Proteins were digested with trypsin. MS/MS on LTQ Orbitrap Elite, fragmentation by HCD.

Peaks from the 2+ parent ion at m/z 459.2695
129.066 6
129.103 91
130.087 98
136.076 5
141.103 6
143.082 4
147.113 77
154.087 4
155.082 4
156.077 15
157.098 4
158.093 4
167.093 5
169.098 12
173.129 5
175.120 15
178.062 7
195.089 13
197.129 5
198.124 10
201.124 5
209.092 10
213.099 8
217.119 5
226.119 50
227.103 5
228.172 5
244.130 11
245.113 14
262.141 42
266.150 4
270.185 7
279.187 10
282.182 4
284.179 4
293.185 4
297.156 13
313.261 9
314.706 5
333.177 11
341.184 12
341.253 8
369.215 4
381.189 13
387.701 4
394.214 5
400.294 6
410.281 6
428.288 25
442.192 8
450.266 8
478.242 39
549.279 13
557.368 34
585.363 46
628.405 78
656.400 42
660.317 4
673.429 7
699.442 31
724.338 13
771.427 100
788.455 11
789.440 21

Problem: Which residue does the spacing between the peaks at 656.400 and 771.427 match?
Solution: Gap of 115.027 observed, consistent with residue mass 115.027 for aspartate (D).

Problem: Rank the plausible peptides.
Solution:
- KVLDLSDK 98%

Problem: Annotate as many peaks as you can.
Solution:
ion	m/z
y1-H2O	129.103
y1-NH3	130.087
y1	147.113
b2	228.172
y2-H2O	244.130
y2-NH3	245.113
y2	262.141
a3	313.261
b3	341.253
precursor-H2O++	450.266
a6	628.405
b6	656.400
b7	771.427
y7	789.440

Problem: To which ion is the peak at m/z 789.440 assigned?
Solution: At m/z 789.440 the ion is y7, which denotes the last 7 residues (VLDLSDK), charge 1+.